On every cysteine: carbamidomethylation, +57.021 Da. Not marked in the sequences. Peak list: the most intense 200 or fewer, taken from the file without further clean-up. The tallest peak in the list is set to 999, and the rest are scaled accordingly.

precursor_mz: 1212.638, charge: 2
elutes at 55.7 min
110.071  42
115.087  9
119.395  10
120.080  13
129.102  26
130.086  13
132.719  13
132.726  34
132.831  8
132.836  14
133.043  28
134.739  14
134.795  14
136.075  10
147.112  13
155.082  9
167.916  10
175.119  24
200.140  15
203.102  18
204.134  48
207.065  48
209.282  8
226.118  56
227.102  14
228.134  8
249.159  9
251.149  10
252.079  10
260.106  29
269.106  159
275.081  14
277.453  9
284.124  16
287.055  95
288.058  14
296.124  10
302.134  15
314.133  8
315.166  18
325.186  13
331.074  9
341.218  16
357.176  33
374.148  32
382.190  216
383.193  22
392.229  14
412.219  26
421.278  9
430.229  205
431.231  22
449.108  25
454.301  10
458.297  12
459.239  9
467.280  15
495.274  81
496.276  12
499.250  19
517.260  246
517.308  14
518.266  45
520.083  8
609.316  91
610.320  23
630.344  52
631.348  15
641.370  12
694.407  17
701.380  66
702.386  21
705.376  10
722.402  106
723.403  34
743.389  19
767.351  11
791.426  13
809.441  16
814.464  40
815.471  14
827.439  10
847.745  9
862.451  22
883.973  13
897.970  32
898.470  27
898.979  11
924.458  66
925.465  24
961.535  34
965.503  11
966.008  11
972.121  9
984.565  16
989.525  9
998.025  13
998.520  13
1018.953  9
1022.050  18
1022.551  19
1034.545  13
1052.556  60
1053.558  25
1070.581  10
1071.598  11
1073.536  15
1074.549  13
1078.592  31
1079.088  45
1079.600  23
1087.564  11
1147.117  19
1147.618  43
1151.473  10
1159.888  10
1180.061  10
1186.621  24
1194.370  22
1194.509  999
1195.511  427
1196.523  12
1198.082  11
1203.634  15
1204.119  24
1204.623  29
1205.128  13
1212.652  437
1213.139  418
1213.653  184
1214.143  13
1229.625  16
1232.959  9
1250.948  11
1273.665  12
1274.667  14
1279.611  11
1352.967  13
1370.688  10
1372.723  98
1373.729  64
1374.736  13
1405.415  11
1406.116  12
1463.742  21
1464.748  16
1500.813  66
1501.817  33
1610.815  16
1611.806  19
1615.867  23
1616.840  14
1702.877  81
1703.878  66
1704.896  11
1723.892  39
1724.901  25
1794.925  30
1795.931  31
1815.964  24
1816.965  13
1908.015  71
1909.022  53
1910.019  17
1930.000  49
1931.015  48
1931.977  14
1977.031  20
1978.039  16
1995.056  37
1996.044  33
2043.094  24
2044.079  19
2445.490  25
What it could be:
1. MHLINISDKPQWFLAISPEGK - 0.99
PTMs: none | Formula: C112H174N28O30S | Theoretical neutral mass: 2423.2671 Da | Cleavages seen: 18 of 20 | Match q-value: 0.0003 | Residues whose order the peaks leave open: P10-Q11, P18-E19
Peak labels: 110.071 is imm(H), 120.080 is imm(F), 129.102 is y1-H2O, 130.086 is y1-NH3, 147.112 is y1, 200.140 is internal IN-CO, 204.134 is y2, 226.118 is internal PQ, 227.102 is internal PE, 228.134 is internal IN, 251.149 is internal HL, 269.106 is b2, 284.124 is internal PEG, 296.124 is internal SPE-H2O, 314.133 is internal SPE, 315.166 is y3-H2O, 341.218 is internal LIN, 382.190 is b3, 383.193 is b3 iso1, 412.219 is y4-H2O, 430.229 is y4, 431.231 is y4 iso1, 454.301 is internal LINI, 467.280 is a4, 495.274 is b4, 496.276 is b4 iso1, 499.250 is y5-H2O, 517.260 is y5, 518.266 is y5 iso1, 609.316 is b5, 610.320 is b5 iso1, 630.344 is y6, 631.348 is y6 iso1, 694.407 is a6, 701.380 is y7, 702.386 is y7 iso1, 705.376 is b6-NH3, 722.402 is b6, 723.403 is b6 iso1, 743.389 is internal PQWFLA, 791.426 is b7-H2O, 809.441 is b7, 814.464 is y8, 815.471 is y8 iso1, 862.451 is b14++, 897.970 is b15++, 898.470 is b15++ iso1, 898.979 is b15++ iso2, 924.458 is b8, 925.465 is b8 iso1, 961.535 is y9, 965.503 is y17++, 966.008 is y17++ iso1, 989.525 is b17-NH3++, 998.025 is b17++, 998.520 is b17++ iso1, 1022.050 is y18++, 1022.551 is y18++ iso1, 1034.545 is b9-H2O, 1052.556 is b9, 1053.558 is b9 iso1, 1078.592 is y19++, 1079.088 is y19++ iso1, 1147.117 is y20++, 1147.618 is y10, 1203.634 is precursor-H2O++, 1204.119 is precursor-NH3++, 1204.623 is precursor-NH3++ iso1, 1205.128 is precursor-NH3++ iso2, 1372.723 is y12, 1373.729 is y12 iso1, 1374.736 is y12 iso2, 1463.742 is b12, 1464.748 is b12 iso1, 1500.813 is y13, 1501.817 is y13 iso1, 1610.815 is b13, 1611.806 is b13 iso1, 1702.877 is y15, 1703.878 is y15 iso1, 1723.892 is b14, 1724.901 is b14 iso1, 1794.925 is b15, 1795.931 is b15 iso1, 1815.964 is y16, 1816.965 is y16 iso1, 1908.015 is b16, 1909.022 is b16 iso1, 1910.019 is b16 iso2, 1930.000 is y17, 1931.015 is y17 iso1, 1977.031 is b17-H2O, 1978.039 is b17-H2O iso1, 1995.056 is b17, 1996.044 is b17 iso1, 2043.094 is y18

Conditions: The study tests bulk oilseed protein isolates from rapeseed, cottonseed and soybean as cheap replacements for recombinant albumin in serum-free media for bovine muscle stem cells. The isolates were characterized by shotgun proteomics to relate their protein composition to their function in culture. Sample conditions: organism: Brassica napus; material: rapeseed protein isolate; extract: alkaline extraction, acid precipitation, soluble at pH 7.2, ultrafiltration 3 kDa. Digest: trypsin. Acquisition: HCD on Orbitrap Exploris 480.